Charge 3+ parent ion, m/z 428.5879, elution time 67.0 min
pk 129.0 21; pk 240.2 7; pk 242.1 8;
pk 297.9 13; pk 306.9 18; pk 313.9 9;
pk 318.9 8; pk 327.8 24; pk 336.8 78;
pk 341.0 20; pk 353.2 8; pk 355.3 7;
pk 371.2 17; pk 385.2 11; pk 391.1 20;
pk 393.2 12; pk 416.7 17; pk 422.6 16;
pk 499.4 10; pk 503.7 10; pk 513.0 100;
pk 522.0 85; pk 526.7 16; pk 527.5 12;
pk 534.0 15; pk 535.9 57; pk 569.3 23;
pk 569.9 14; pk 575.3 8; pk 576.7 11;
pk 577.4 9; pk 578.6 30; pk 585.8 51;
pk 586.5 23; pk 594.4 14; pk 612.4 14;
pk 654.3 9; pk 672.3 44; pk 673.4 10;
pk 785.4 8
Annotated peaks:
y5: 575.3
y6 +P: 672.3
y6(2+): 336.8
y7 +L: 785.4
y7(2+): 393.2
y9(2+) +EK: 522.0
y10(2+) +K: 585.8
y10(3+): 391.1
b2 +IK: 242.1
b3 +E: 371.2
b4 +K: 499.4
b5 +L: 612.4
b5(2+): 306.9
b9(2+): 534.0
b10(2+) +A: 569.3
y1-18: 129.0
y9-18(2+): 513.0
b3-18: 353.2
b5-18: 594.4
b5-18(2+): 297.9
y6 13C: 673.4
Matches:
1) IKEKLPGYHAK (prob. 0.99)
Modifications: none | Elemental formula: C60H98N16O15 | Precursor error: +1.6 ppm | Intensity explained: 65% | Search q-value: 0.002 | Precursor neutral mass: 1282.742 Da

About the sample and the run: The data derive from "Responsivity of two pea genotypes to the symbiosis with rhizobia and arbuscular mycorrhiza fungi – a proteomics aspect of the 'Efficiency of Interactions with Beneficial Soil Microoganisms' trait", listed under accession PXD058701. The sample was obtained from Lathyrus oleraceus. The study compares root proteome responses of a highly symbiotically responsive pea genotype (k-8274) and a low-responsive genotype (k-3358) grown in non-sterile soil. Plants were left uninoculated, given mineral nitrogen, inoculated with rhizobia, or co-inoculated with rhizobia and arbuscular mycorrhizal fungi, and roots were harvested after four weeks. This deposit holds only a subset of runs (control and rhizobia plus AMF). Experimental condition: strain: k-8274 (cv. Vendevil, highly responsive); material: root; treatment: Rhizobium leguminosarum bv. viciae RCAM 1026 + arbuscular mycorrhizal fungi; time: 4 weeks growth; medium: non-sterile soil. Digested with trypsin. Precursors were fragmented using CID; instrument: LTQ Orbitrap. The fragment scans are low resolution (about ±0.5 m/z).